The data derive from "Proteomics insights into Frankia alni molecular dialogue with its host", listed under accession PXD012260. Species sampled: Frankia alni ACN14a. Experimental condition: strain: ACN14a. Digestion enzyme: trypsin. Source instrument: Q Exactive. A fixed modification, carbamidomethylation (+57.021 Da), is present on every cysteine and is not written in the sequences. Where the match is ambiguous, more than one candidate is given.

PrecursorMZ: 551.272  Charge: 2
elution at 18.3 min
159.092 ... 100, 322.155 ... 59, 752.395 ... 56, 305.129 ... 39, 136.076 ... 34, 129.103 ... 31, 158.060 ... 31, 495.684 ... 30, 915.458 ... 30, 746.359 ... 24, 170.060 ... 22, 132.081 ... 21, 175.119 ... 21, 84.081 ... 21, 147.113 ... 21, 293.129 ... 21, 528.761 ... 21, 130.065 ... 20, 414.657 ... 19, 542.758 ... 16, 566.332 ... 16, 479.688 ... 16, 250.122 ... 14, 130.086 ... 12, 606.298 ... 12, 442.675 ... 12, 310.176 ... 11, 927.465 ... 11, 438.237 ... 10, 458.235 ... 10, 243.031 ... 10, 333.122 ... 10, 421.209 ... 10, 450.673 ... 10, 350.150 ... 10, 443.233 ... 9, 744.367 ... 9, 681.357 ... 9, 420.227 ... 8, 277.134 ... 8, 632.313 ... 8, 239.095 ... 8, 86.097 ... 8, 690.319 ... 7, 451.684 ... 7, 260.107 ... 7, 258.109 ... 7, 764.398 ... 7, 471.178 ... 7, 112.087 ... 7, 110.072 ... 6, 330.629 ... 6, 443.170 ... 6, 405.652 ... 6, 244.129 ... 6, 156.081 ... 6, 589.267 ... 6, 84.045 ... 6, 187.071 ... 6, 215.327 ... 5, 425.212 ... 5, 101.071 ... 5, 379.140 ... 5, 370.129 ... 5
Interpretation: WYADKQYK
Probability: 0.99
Runners-up: n/a
Modified residues: none; Calculated monoisotopic mass: 1100.5291 Da; Cleavages seen: 7 of 7; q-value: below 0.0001; From protein: Small ribosomal subunit protein uS3 (rpsC, Q0RRR5); Location: 22-29; Species: Frankia alni; Observed mass: 1100.529 Da
Ion assignments: immonium Q-NH3 = 84.045, immonium K-NH3 = 84.081, immonium Q = 101.071, y1-H2O = 129.103, y1-NH3 = 130.086, immonium Y = 136.076, y1 = 147.113, immonium W = 159.092, int(AD) = 187.071, int(DK) = 244.129, y2 = 310.176, a2 = 322.155, b2 = 350.150, y3-H2O = 420.227, y3-NH3 = 421.209, y3 = 438.237, y7++ = 458.235, precursor-NH3++ = 542.758, y4 = 566.332, y5 = 681.357, y6 = 752.395, y7 = 915.458